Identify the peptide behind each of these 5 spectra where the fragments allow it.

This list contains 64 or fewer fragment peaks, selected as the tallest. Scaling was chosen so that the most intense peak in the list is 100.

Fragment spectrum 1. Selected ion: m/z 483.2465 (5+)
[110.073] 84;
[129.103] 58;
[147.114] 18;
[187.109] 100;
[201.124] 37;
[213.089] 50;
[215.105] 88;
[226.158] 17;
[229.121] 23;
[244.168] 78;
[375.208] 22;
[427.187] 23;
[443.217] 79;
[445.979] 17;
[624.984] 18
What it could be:
  VDIDVPDVDVHGPDWHLKMPK | 90%
Matched peaks:
[110.073] 84 <immonium H>;
[129.103] 58 <y1-H2O>;
[147.114] 18 <y1>;
[187.109] 100 <a2>;
[201.124] 37 <DI-CO internal>;
[213.089] 50 <PD internal>;
[215.105] 88 <b2>;
[226.158] 17 <y2-H2O>;
[229.121] 23 <DI internal>;
[244.168] 78 <y2>;
[375.208] 22 <y3>;
[427.187] 23 <DVPD internal>;
[443.217] 79 <b4>;
[445.979] 17 <unassigned>;
[624.984] 18 <unassigned>

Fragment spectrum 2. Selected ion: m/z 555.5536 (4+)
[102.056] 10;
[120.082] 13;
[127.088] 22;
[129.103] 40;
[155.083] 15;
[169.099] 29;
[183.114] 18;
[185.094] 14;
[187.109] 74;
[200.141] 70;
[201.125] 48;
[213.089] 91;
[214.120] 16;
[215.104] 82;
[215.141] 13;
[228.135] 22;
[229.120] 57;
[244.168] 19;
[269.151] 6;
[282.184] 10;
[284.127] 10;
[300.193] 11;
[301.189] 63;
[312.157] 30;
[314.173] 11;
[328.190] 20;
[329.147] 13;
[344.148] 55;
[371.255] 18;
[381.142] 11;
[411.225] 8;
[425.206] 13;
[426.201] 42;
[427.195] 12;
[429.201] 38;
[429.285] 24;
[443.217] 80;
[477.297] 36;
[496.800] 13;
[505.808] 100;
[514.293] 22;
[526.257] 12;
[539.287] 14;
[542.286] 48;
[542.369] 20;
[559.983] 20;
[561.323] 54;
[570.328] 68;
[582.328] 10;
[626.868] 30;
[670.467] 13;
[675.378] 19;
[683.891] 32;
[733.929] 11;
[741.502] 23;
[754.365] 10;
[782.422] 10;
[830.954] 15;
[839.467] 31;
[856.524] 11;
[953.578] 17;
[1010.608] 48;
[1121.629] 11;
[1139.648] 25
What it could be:
  VDIDVPDVNIEGPDAKLKGPK | 98%
Matched peaks:
[102.056] 10 <immonium E>;
[120.082] 13 <unassigned>;
[127.088] 22 <GP-CO internal>;
[129.103] 40 <y1-H2O>;
[155.083] 15 <GP internal>;
[169.099] 29 <unassigned>;
[183.114] 18 <unassigned>;
[185.094] 14 <PD-CO internal>;
[187.109] 74 <a2>;
[200.141] 70 <AK internal>;
[201.125] 48 <DI-CO internal>;
[213.089] 91 <PD internal>;
[214.120] 16 <VN internal>;
[215.104] 82 <b2>;
[215.141] 13 <unassigned>;
[228.135] 22 <NI internal>;
[229.120] 57 <DI internal>;
[244.168] 19 <y2>;
[269.151] 6 <unassigned>;
[282.184] 10 <unassigned>;
[284.127] 10 <EGP internal>;
[300.193] 11 <a3>;
[301.189] 63 <y3>;
[312.157] 30 <DVP internal>;
[314.173] 11 <unassigned>;
[328.190] 20 <b3>;
[329.147] 13 <DVN internal>;
[344.148] 55 <DID internal>;
[371.255] 18 <y7^2>;
[381.142] 11 <unassigned>;
[411.225] 8 <VPDV internal>;
[425.206] 13 <b4-H2O>;
[426.201] 42 <PDVN internal>;
[427.195] 12 <unassigned>;
[429.201] 38 <unassigned>;
[429.285] 24 <y4>;
[443.217] 80 <b4>;
[477.297] 36 <y9^2>;
[496.800] 13 <y10-H2O^2>;
[505.808] 100 <y10^2>;
[514.293] 22 <a5>;
[526.257] 12 <unassigned>;
[539.287] 14 <PDVNI internal>;
[542.286] 48 <b5>;
[542.369] 20 <y5>;
[559.983] 20 <y16^3>;
[561.323] 54 <y11-H2O^2>;
[570.328] 68 <y11^2>;
[582.328] 10 <unassigned>;
[626.868] 30 <y12^2>;
[670.467] 13 <y6>;
[675.378] 19 <y13-NH3^2>;
[683.891] 32 <y13^2>;
[733.929] 11 <unassigned>;
[741.502] 23 <y7>;
[754.365] 10 <b7>;
[782.422] 10 <y15-NH3^2>;
[830.954] 15 <y16-NH3^2>;
[839.467] 31 <y16^2>;
[856.524] 11 <y8>;
[953.578] 17 <y9>;
[1010.608] 48 <y10>;
[1121.629] 11 <y11-H2O>;
[1139.648] 25 <y11>

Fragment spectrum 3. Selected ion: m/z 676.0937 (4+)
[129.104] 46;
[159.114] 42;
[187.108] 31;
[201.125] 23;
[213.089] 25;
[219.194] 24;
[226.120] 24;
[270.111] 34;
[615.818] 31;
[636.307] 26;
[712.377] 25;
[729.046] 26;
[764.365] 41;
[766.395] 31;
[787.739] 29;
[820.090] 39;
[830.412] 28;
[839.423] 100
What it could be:
  VSGPDLDMNLKGPSLKGDLGASSPSMK | 60%
Matched peaks:
[129.104] 46 <y1-H2O>;
[159.114] 42 <a2>;
[187.108] 31 <b2>;
[201.125] 23 <SL internal>;
[213.089] 25 <PD internal>;
[219.194] 24 <unassigned>;
[226.120] 24 <b3-H2O>;
[270.111] 34 <GPD internal>;
[615.818] 31 <unassigned>;
[636.307] 26 <y6>;
[712.377] 25 <unassigned>;
[729.046] 26 <unassigned>;
[764.365] 41 <y8>;
[766.395] 31 <y16^2>;
[787.739] 29 <y23^3>;
[820.090] 39 <y24^3>;
[830.412] 28 <unassigned>;
[839.423] 100 <unassigned>

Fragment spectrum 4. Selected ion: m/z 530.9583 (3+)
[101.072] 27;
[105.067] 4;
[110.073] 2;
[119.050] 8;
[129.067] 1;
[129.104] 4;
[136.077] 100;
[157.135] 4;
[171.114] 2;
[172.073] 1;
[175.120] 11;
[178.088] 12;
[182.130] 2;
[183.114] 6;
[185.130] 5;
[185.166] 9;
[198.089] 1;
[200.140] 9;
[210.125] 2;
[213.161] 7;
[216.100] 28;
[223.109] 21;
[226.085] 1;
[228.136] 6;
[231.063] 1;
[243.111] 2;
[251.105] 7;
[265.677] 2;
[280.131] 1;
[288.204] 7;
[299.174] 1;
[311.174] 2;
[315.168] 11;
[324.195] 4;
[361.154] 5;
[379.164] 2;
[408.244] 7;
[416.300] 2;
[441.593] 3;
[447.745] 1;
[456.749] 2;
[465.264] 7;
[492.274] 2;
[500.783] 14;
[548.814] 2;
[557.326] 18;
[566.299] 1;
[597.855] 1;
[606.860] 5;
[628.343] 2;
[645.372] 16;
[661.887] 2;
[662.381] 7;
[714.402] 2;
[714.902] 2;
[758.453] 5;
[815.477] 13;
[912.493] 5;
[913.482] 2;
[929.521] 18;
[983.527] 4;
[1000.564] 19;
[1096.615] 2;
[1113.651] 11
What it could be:
  YSQVLANGLDNKLR | 99%
Matched peaks:
[101.072] 27 <immonium Q>;
[105.067] 4 <unassigned>;
[110.073] 2 <unassigned>;
[119.050] 8 <unassigned>;
[129.067] 1 <unassigned>;
[129.104] 4 <unassigned>;
[136.077] 100 <immonium Y>;
[157.135] 4 <LA-CO internal>;
[171.114] 2 <GL internal>;
[172.073] 1 <NG internal>;
[175.120] 11 <y1>;
[178.088] 12 <unassigned>;
[182.130] 2 <unassigned>;
[183.114] 6 <unassigned>;
[185.130] 5 <LA internal>;
[185.166] 9 <VL-CO internal>;
[198.089] 1 <SQ-H2O internal>;
[200.140] 9 <y3-NH3^2>;
[210.125] 2 <unassigned>;
[213.161] 7 <VL internal>;
[216.100] 28 <SQ internal>;
[223.109] 21 <a2>;
[226.085] 1 <unassigned>;
[228.136] 6 <QV internal>;
[231.063] 1 <unassigned>;
[243.111] 2 <ANG internal>;
[251.105] 7 <b2>;
[265.677] 2 <y4^2>;
[280.131] 1 <unassigned>;
[288.204] 7 <y2>;
[299.174] 1 <LAN internal>;
[311.174] 2 <unassigned>;
[315.168] 11 <SQV internal>;
[324.195] 4 <unassigned>;
[361.154] 5 <b3-H2O>;
[379.164] 2 <b3>;
[408.244] 7 <y7^2>;
[416.300] 2 <y3>;
[441.593] 3 <unassigned>;
[447.745] 1 <unassigned>;
[456.749] 2 <y8-NH3^2>;
[465.264] 7 <y8^2>;
[492.274] 2 <y9-NH3^2>;
[500.783] 14 <y9^2>;
[548.814] 2 <y10-NH3^2>;
[557.326] 18 <y10^2>;
[566.299] 1 <unassigned>;
[597.855] 1 <y11-H2O^2>;
[606.860] 5 <y11^2>;
[628.343] 2 <y5-NH3>;
[645.372] 16 <y5>;
[661.887] 2 <y12-H2O^2>;
[662.381] 7 <y12-NH3^2>;
[714.402] 2 <y13^2>;
[714.902] 2 <y13^2 isotope>;
[758.453] 5 <y6>;
[815.477] 13 <y7>;
[912.493] 5 <y8-NH3>;
[913.482] 2 <unassigned>;
[929.521] 18 <y8>;
[983.527] 4 <y9-NH3>;
[1000.564] 19 <y9>;
[1096.615] 2 <y10-NH3>;
[1113.651] 11 <y10>

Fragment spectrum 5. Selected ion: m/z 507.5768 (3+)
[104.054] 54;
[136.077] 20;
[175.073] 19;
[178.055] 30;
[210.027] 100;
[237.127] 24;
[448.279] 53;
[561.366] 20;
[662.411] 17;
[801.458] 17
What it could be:
  DSTYSMSSTLSLTK | 60%
Matched peaks:
[104.054] 54 <immonium M>;
[136.077] 20 <immonium Y>;
[175.073] 19 <a2>;
[178.055] 30 <unassigned>;
[210.027] 100 <unassigned>;
[237.127] 24 <unassigned>;
[448.279] 53 <y4>;
[561.366] 20 <y5>;
[662.411] 17 <y6>;
[801.458] 17 <unassigned>

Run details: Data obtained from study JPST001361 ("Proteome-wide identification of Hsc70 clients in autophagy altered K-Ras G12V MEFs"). The sample was obtained from Mus musculus. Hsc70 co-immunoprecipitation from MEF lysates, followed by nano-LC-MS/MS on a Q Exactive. Enzyme: trypsin. The instrument in this experiment was Q Exactive.